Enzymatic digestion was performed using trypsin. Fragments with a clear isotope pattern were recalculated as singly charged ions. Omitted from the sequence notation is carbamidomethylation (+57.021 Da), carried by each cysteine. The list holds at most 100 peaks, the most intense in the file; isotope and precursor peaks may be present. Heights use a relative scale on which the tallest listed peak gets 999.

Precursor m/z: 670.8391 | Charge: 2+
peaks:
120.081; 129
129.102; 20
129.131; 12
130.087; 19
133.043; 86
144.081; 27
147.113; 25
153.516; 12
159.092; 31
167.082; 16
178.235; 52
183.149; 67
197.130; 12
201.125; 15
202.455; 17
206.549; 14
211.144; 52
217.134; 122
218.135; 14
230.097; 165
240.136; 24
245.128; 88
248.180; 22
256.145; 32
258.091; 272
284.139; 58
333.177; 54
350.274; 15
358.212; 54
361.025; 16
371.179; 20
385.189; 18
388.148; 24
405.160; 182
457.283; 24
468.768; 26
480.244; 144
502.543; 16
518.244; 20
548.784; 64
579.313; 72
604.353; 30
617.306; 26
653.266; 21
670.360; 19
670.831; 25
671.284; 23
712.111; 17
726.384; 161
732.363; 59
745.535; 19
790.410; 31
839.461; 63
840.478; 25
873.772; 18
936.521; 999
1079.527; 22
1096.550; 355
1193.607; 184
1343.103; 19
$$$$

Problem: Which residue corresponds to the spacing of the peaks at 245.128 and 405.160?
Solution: Subtraction gives 160.032, which matches the residue mass of cysteine (C) with carbamidomethylation (160.031).

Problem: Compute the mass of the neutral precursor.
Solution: By the relation M = (m/z − 1.00728) × 2, M is 1339.664 Da.

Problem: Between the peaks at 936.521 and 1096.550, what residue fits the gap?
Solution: The peaks are 160.029 apart, matching cysteine (C) with carbamidomethylation with residue mass 160.031.

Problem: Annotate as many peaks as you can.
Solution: y1 +K at 147.113; y3 +GE at 333.177; y4 +F at 480.244; y5 +V at 579.313; y6 +F at 726.384; y7 +L at 839.461; y8 +P at 936.521; y8++ at 468.768; y9 +C at 1096.550; y9++ at 548.784; y10 +P at 1193.607; b2 +FP at 245.128; b3 +C at 405.160; y1-H2O at 129.102; y1-NH3 at 130.087; y9-NH3 at 1079.527; a2 at 217.134; internal PL-CO at 183.149; internal PL at 211.144; internal PC-CO at 230.097; internal PC at 258.091; internal PLF at 358.212; internal PLFV at 457.283; internal CPLF at 518.244; internal PLFVF at 604.353; Imm-F at 120.081; Imm-C(cam) at 133.043; a2 isotope at 218.135

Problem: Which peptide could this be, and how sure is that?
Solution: FPCPLFVFGEK
Est. probability: 99%

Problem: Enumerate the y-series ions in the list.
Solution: y1, y3, y4, y5, y6, y7, y8, y9 and y10.

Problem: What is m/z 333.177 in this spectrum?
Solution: The ion observed at m/z 333.177 is y3. It represents the last 3 residues (GEK), charge 1+.

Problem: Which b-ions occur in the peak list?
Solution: b2 and b3.